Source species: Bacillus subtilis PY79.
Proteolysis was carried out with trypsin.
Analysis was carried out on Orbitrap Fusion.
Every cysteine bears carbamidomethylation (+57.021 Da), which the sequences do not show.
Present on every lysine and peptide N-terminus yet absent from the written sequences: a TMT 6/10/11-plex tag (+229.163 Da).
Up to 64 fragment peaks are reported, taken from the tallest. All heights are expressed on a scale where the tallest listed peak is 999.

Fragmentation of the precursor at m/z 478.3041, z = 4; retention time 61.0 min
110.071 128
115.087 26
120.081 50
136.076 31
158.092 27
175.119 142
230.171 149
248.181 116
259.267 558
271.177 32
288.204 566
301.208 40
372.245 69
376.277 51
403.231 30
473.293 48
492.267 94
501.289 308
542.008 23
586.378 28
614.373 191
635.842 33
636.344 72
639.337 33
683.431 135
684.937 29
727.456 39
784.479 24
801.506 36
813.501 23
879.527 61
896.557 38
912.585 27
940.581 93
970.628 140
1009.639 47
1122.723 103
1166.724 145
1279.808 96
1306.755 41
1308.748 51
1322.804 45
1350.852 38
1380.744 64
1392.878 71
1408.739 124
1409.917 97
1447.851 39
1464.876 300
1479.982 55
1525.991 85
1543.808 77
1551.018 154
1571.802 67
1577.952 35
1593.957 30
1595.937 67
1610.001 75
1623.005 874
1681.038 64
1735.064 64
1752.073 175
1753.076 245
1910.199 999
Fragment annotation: 175.119 (y1) | 288.204 (y2) | 403.231 (y3) | 970.628 (y6) | 1409.917 (y10) | 1610.001 (y12) | 301.208 (b1) | 372.245 (b2) | 501.289 (b3) | 614.373 (b4) | 727.456 (b5) | 784.479 (b6) | 940.581 (b7) | 1623.005 (b11) | 158.092 (y1-NH3) | 271.177 (y2-NH3) | 1166.724 (y8-NH3) | 1279.808 (y9-NH3) | 473.293 (a3) | 586.378 (a4) | 912.585 (a7) | 1910.199 (precursor) | 683.431 (int PLKD) | 230.171 (whole tag)
Best hit: AAELLGRPLKDLR (99%)
Mods: only the fixed ones; Formula: C80[13C]8H154N22[15N]2O22; Monoisotopic mass: 1909.1879 Da; Precursor mass error: -0.3 ppm; Explained intensity: 56%; Cleavages seen: 10 of 12; Order taken from the database: P8-K10